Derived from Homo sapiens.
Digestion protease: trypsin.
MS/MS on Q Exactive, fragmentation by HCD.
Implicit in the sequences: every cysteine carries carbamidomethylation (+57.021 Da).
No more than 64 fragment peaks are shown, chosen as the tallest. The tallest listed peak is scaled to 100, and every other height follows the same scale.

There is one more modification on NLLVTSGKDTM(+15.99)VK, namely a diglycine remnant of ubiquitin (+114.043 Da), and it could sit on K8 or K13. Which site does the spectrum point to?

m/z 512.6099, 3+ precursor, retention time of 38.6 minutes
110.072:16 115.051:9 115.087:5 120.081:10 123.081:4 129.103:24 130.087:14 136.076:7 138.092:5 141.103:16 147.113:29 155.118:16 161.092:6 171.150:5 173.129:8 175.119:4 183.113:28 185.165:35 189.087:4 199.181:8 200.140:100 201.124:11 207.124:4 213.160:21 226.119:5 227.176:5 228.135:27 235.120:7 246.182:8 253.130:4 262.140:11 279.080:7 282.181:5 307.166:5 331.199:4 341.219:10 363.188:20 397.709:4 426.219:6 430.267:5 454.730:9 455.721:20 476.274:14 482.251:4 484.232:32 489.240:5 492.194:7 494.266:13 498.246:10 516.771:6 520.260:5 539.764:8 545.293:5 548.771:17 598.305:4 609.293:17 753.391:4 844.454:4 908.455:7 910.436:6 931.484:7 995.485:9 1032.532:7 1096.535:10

Modified at K8: NLLVTSGK(+114.04)DTM(+15.99)VK. For y1 at 147.113, y4 at 494.266 and y5 at 609.293, K8 gives a match and placement on K13 gives none.

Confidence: 99%
Peak identities:
m/z 147.113: y1
m/z 246.182: y2
m/z 494.266: y4
m/z 609.293: y5
m/z 426.219: y6^2
m/z 908.455: y7
m/z 454.730: y7^2
m/z 995.485: y8
m/z 498.246: y8^2
m/z 1096.535: y9
m/z 548.771: y9^2
m/z 598.305: y10^2
m/z 228.135: b2
m/z 341.219: b3
m/z 129.103: y1-H2O
m/z 130.087: y1-NH3
m/z 430.267: y4-CH4SO
m/z 545.293: y5-CH4SO
m/z 844.454: y7-CH4SO
m/z 931.484: y8-CH4SO
m/z 489.240: y8-H2O^2
m/z 1032.532: y9-CH4SO
m/z 516.771: y9-CH4SO^2
m/z 539.764: y9-H2O^2
m/z 200.140: a2
m/z 161.092: int TS-CO
m/z 173.129: int VT-CO
m/z 183.113: int VT-H2O
m/z 185.165: int LV-CO
m/z 189.087: int TS
m/z 199.181: int LL-CO
m/z 201.124: int VT
m/z 213.160: int LV
m/z 227.176: int LL